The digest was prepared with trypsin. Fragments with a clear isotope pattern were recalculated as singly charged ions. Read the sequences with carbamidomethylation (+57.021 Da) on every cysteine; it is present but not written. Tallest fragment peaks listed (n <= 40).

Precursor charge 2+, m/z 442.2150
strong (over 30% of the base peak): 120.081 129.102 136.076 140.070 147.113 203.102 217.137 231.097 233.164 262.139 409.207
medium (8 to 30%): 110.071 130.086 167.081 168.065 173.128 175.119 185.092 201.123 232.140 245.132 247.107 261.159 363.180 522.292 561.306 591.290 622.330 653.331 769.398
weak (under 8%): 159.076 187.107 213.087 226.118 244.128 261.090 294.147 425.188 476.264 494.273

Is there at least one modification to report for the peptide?
No, none to report.

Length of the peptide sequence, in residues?
Peptide length = 7 residues.

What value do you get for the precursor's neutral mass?
882.415 Da, from (m/z − 1.00728) × 2.

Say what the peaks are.
120.081 is immonium F | 129.102 is y1-H2O+ | 130.086 is y1-NH3+ | 147.113 is y1+ | 203.102 is a2+ | 213.087 is b2-H2O+ | 217.137 is ML-CO internal | 231.097 is b2+ | 233.164 is LF-CO internal | 244.128 is y2-H2O+ | 245.132 is ML internal | 261.090 is EM internal | 261.159 is LF internal | 262.139 is y2+ | 409.207 is y3+ | 522.292 is y4+ | 653.331 is y5+

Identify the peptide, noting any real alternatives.
TEMLFDK - very strong

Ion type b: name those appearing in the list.
b2.